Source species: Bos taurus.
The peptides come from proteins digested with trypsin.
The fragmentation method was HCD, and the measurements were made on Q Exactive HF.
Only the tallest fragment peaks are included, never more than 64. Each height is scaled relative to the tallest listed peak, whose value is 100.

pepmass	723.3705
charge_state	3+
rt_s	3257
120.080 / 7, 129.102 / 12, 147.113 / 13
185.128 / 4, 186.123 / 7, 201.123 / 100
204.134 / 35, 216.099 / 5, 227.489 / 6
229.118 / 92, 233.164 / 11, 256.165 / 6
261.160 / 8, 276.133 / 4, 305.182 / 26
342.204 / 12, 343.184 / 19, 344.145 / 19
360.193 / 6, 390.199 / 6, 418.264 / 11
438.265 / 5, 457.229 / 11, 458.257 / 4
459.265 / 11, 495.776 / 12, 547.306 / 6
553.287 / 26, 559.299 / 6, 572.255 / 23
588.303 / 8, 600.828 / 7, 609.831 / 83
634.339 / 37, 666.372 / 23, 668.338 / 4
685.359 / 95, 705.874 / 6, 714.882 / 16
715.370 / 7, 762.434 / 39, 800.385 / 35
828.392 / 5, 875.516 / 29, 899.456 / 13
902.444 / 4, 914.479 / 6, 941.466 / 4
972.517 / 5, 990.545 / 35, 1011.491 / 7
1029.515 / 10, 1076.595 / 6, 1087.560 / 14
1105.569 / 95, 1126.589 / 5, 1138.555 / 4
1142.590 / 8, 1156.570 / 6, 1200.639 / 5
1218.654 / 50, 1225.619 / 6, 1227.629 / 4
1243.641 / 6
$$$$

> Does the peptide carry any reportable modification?
None to report.

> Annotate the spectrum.
- 360.193: y3 +QGR
- 459.265: y4 +V
- 588.303: y5 +E
- 685.359: y6 +P
- 343.184: y6^2+
- 800.385: y7 +D
- 899.456: y8 +V
- 1126.589: y11 +GGL
- 1227.629: y12 +T
- 261.160: b2 +FL
- 390.199: b3 +E
- 828.392: b6 +FQY
- 941.466: b7 +L
- 1156.570: b10 +TGG
- 668.338: y6-NH3
- 1138.555: b10-H2O
- 233.164: a2
- 216.099: internal TGG
- 120.080: immonium F

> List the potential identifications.
#1 FLEFQYLTGGLVDPEVQGR, probability 0.99
Likely interfering peptide: DLLDDLKSELTGK [z=2] - y1 147.113, y2 204.134, b2 229.118, y3 305.182, b3 342.204, y4 418.264, b4 457.229, y5 547.306, b5 572.255, y6 634.339, y7 762.434, y8 875.516, y9 990.545, y10 1105.569, b10 1142.590, y11 1218.654, b11 1243.641